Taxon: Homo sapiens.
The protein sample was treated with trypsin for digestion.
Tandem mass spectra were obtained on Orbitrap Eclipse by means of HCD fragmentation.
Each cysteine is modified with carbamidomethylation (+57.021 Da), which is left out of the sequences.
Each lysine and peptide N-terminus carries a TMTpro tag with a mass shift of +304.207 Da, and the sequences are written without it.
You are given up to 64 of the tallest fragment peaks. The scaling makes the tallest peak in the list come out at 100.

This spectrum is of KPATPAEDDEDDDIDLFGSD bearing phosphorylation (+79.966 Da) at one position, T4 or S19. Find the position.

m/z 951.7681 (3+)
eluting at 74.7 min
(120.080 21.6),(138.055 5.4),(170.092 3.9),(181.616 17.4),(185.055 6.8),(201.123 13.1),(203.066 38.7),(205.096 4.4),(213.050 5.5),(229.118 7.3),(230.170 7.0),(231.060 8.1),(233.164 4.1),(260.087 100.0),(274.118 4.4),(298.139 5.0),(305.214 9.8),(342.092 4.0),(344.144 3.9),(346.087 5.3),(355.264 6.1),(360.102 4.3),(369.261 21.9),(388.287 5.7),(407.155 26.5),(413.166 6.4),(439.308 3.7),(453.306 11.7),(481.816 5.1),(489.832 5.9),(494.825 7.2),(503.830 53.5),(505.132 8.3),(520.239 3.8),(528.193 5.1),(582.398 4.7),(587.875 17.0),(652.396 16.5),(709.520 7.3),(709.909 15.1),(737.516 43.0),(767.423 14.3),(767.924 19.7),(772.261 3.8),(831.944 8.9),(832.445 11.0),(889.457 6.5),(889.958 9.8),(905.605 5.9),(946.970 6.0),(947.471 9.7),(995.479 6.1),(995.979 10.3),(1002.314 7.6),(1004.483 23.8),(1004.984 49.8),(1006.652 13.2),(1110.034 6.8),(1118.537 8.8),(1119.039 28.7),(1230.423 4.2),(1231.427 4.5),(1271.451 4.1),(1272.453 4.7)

Site: S19. Peptide: KPATPAEDDEDDDIDLFGS[Phospho]D. Modification at S19 explains b4++ at 503.830, b6++ at 587.875 and b13++ at 1004.483; modification at T4 does not.

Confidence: almost certain
Marked peaks: imm F = 120.080, DI-CO internal = 201.123, y2-H3PO4 = 203.066, FG internal = 205.096, DI internal = 229.118, DD internal = 231.060, y3-H3PO4 = 260.087, PAE internal = 298.139, cleaved tag = 305.214, EDD-H2O internal = 342.092, DDI internal = 344.144, DDD internal = 346.087, EDD internal = 360.102, b1++ = 369.261, y4-H3PO4 = 407.155, PAED internal = 413.166, b3++ = 453.306, b4-H2O++ = 494.825, b4++ = 503.830, y4 = 505.132, y5-H3PO4 = 520.239, PAEDD internal = 528.193, b6++ = 587.875, b7++ = 652.396, a1 = 709.520, b8++ = 709.909, b1 = 737.516, b9++ = 767.423, b9++ iso1 = 767.924, b10++ = 831.944, b10++ iso1 = 832.445, b11++ = 889.457, b11++ iso1 = 889.958, b3 = 905.605, b12++ = 946.970, b12++ iso1 = 947.471, b13-H2O++ = 995.479, b13-NH3++ = 995.979, b13++ = 1004.483, b13++ iso1 = 1004.984, b4 = 1006.652, b15-NH3++ = 1110.034, b15++ = 1118.537